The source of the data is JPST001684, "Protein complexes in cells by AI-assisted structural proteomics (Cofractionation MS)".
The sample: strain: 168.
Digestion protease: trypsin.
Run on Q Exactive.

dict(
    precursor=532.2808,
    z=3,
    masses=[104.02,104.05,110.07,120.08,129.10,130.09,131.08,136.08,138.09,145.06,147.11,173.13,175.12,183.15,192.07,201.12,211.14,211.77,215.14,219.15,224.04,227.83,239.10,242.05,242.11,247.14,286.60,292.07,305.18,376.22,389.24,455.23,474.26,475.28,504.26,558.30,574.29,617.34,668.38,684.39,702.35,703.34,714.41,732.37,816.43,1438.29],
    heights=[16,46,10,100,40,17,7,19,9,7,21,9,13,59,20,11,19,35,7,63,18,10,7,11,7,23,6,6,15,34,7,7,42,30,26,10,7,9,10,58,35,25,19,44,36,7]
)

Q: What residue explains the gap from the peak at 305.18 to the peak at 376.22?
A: Observed 71.04, residue mass 71.04, matched to alanine (A).

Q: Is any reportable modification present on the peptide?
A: Yes. To report: oxidation on M3.

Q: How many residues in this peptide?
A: Its length is 15 residues.

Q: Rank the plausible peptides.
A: RVM(+15.99)TLDMGTVVAGTK
Chance of being right: 99%

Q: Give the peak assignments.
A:
mz,ion
104.05,immonium M
120.08,b2-NH3^2
129.10,y1-H2O
130.09,y1-NH3
147.11,y1
305.18,y3
376.22,y4
475.28,y5
504.26,b4
617.34,b5
714.41,y8-H2O
732.37,b6

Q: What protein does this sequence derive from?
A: Negative regulator of genetic competence ClpC/MecB (clpC, P37571), residues 238 to 252.

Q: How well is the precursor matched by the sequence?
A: Against the calculated m/z of 532.2812, the error is -0.8 ppm.